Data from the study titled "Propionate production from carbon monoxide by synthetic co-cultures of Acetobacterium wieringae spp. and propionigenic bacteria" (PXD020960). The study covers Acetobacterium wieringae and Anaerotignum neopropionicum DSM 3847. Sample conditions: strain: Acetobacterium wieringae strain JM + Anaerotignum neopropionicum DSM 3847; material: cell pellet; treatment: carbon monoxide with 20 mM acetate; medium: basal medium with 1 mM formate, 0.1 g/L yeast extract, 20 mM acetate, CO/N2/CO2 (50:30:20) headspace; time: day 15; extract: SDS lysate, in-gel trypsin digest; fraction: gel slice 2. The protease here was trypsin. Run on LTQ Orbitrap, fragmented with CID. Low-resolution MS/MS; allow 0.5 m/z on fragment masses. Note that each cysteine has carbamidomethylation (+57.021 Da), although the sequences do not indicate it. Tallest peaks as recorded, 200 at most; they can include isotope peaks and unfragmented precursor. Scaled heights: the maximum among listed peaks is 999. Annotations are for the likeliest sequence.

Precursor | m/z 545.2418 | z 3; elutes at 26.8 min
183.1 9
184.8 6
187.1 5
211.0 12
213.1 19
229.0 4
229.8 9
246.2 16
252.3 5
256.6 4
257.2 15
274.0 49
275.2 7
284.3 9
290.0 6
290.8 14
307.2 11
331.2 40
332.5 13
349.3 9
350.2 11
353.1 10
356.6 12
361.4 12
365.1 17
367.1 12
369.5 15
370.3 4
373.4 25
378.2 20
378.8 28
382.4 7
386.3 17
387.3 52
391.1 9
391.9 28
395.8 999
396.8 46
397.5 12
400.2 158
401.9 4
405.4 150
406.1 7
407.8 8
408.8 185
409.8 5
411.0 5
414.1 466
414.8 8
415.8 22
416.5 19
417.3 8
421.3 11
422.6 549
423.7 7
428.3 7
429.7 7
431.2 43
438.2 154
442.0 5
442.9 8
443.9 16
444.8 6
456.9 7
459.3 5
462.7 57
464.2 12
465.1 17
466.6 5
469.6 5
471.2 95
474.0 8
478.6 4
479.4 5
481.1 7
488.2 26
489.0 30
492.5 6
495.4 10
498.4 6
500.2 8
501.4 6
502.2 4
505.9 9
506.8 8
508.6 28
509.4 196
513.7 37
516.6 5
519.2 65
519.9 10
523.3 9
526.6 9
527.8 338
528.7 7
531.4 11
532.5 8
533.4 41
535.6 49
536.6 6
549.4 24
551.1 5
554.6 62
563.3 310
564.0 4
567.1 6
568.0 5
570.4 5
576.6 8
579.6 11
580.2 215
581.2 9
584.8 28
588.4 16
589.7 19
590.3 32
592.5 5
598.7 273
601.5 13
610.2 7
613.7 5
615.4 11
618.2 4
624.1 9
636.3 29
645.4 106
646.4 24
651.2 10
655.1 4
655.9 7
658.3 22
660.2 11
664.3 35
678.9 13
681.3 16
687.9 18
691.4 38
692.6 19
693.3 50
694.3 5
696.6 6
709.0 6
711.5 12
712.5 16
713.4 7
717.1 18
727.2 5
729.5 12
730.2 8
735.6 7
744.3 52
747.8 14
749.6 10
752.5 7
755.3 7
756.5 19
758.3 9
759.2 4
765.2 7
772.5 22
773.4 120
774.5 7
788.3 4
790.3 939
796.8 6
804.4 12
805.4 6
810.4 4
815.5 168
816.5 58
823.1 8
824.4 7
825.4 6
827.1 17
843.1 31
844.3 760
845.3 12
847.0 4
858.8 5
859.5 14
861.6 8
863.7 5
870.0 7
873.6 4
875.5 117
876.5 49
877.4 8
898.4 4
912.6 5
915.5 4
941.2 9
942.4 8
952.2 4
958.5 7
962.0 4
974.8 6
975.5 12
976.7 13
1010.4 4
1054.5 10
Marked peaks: 438.2 [y3 +MCK], 509.4 [y4 +A], 580.2 [y5 +A], 693.3 [y6 +L], 790.3 [y7 +P], 395.8 [y7++], 431.2 [y8++ +A], 844.3 [b7], 422.6 [b7++], 471.2 [b8++ +P], 527.8 [b9++ +L], 563.3 [b10++ +A], 598.7 [b11++ +A], 664.3 [b12++ +M], 744.3 [b13++ +C], 414.1 [b7-H2O++ or b7-NH3++], 773.4 [b6 or y7-NH3], 581.2 [y5 isotope], 694.3 [y6 isotope], 845.3 [b7 isotope]
Peptide candidates:
  DNHENYAPLAAMCK [99%]
Mods: only the fixed ones
Chemical formula: C68H104N20O23S2
Explained intensity: 64%
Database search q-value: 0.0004
Species: Anaerotignum neopropionicum
Observed mass: 1632.704 Da